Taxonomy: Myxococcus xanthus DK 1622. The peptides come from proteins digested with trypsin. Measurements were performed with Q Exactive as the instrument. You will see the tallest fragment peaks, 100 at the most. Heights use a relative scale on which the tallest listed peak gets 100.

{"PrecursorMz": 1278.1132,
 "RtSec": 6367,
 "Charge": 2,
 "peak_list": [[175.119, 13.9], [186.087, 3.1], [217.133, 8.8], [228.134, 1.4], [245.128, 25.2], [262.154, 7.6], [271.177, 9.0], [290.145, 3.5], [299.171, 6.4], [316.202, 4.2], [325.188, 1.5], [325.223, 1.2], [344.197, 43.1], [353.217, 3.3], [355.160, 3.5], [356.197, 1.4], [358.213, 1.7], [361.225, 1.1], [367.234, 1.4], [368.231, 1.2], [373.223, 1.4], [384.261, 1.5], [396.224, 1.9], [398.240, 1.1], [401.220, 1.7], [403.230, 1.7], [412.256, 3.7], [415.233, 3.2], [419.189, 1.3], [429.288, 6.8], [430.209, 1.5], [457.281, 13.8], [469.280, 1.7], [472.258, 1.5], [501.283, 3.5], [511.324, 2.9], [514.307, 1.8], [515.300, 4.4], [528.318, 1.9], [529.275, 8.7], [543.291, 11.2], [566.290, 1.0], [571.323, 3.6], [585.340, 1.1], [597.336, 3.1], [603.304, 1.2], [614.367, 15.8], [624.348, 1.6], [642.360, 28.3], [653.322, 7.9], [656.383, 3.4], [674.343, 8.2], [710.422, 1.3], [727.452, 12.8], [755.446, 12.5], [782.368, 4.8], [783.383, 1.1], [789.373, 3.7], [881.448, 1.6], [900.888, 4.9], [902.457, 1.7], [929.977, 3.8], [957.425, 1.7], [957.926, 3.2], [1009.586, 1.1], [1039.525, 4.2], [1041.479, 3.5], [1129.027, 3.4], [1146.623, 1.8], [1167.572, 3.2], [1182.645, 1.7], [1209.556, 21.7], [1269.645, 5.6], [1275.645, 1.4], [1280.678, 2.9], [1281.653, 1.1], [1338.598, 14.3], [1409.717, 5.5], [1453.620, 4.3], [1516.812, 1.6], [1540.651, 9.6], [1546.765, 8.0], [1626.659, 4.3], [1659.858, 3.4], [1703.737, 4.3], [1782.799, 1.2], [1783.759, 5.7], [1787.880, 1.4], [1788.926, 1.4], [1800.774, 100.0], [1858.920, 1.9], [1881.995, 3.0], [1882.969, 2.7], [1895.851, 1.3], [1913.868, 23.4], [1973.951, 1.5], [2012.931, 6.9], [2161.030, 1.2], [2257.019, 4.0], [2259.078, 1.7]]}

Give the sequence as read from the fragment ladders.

The precursor's neutral mass is 2554.212 Da, given m/z 1278.1132 and charge 2+.

y ions, from the C-terminus, starting at water plus a proton (19.018):
y1 175.119: +156.101 = R
y2 290.145: +115.026 = D
y3 403.230: +113.085 = L/I
y4 566.290: +163.060 = Y
y5 653.322: +87.032 = S
y6 782.368: +129.046 = E
y8 1041.479: +259.111 = a gap consistent with C(+57.02) + V, or M + Q
y10 1209.556: +168.077 = a gap consistent with A + P
y11 1338.598: +129.042 = E
y12 1453.620: +115.022 = D
y13 1540.651: +87.031 = S
y15 1800.774: +260.123 = a gap consistent with L/I + M(+15.99), or P + Y
y16 1913.868: +113.094 = L/I
y17 2012.931: +99.063 = V
Subtracting the last y ion from MH+: 542.29 = a stretch that the mass alone does not identify

Reading from the N-terminal end, the b series starts at a proton (1.007):
b? 186.087: +185.080 = a gap consistent with A + N, or G + Q
b? 299.171: +113.084 = L/I
b? 396.224: +97.053 = P
b? 543.291: +147.067 = F
b? 642.360: +99.069 = V
b? 755.446: +113.086 = L/I

These singly charged ions give only part of the sequence: <185.080>LPFVL<260.123>SDE<168.077><259.111>ESYLDR. I and L are not distinguished.

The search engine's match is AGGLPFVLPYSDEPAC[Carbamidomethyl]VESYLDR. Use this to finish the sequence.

- AGG: calculated 185.080, observed 185.080
- PY: calculated 260.116, observed 260.123
- PA: calculated 168.090, observed 168.077
- C[Carbamidomethyl]V: calculated 259.099, observed 259.111
The peptide's calculated mass is 2554.205 Da.

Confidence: high, 99%
Ions assigned: y1 175.12, b3 186.09, int. PF-CO 217.13, int. GGL 228.13, int. PF 245.13, a4 271.18, y2 290.15, b4 299.17, int. GGLP 325.19, int. PFV 344.20, int. LPF 358.21, a5 368.23, b5 396.22, y3 403.23, int. GLPF 415.23, int. LPFV 457.28, a6 515.30, b6 543.29, y4 566.29, a7 614.37, b7-H2O 624.35, b7 642.36, y5 653.32, a8 727.45, b8 755.45, y6 782.37, y15(2+) 900.89, y16(2+) 957.43, y16(2+) isotope 957.93, y8 1041.48, y19(2+) 1129.03, y10 1209.56, y11 1338.60, y12 1453.62, y13 1540.65, y14 1703.74, y15-NH3 1783.76, y15 1800.77, y16-H2O 1895.85, y16 1913.87, y17 2012.93, y19 2257.02